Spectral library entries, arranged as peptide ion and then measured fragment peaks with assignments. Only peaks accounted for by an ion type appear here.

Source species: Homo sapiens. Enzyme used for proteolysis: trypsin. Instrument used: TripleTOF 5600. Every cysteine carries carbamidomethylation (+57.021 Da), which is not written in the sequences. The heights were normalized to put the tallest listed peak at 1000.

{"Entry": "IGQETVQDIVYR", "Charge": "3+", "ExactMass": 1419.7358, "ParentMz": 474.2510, "mz_values": [84.044,86.096,175.120,338.179,428.211,437.251,511.259,550.345,610.315,628.332,665.362,776.400,793.422,871.402], "intensity_values": [175,1000,259,181,324,466,259,230,259,151,675,291,521,180], "ann": ["E-H2O immonium","L/I immonium","y(1)","y(2)","b(4)","y(3)","b(5)-H2O","y(4)","b(6)-H2O","b(6)","y(5)","y(6)-NH3","y(6)","b(8)"]}
ID confidence: very high, 99%